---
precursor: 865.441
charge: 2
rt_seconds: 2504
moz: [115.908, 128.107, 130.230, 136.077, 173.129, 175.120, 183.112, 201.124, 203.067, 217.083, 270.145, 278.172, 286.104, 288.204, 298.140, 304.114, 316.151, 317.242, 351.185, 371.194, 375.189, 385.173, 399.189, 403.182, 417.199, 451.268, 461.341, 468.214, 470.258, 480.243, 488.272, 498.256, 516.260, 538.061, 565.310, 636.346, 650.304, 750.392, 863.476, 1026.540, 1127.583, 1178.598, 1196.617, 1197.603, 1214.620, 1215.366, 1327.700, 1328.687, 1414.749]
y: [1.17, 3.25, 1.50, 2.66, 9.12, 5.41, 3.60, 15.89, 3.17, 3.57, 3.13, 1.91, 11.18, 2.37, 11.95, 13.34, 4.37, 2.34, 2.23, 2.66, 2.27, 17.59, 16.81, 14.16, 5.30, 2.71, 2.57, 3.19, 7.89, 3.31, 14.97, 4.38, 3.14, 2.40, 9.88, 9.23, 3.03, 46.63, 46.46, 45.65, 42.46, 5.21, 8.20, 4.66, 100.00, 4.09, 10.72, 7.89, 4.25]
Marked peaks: 175.120 = y1; 288.204 = y2; 451.268 = y3; 565.310 = y4; 636.346 = y5; 750.392 = y6; 863.476 = y7; 1026.540 = y8; 1127.583 = y9; 1214.620 = y10; 1327.700 = y11; 201.124 = b2; 316.151 = b3; 403.182 = b4; 1196.617 = y10-18; 1197.603 = y10-17; 183.112 = b2-18; 298.140 = b3-18; 385.173 = b4-18; 498.256 = b5-18; 173.129 = a2; 375.189 = a4; 203.067 = internal DS; 217.083 = internal TD; 286.104 = internal TDS-18; 304.114 = internal TDS; 417.199 = internal TDSL; 136.077 = immonium Y
Proposed peptides:
1. VTDSLSTYINANYIR | 99%
Elemental formula: C76H120N20O26
Monoisotopic mass: 1728.8683 Da
Backbone bonds with an ion: 13 of 14
Protein: Receptor-type tyrosine-protein phosphatase R (PTPRR, Q15256)
Position in protein: 439-453
Observed mass: 1728.867 Da
Order not fixed by the main ion series: V1-T2

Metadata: The sample analysed here came from Homo sapiens. Fragmented using HCD.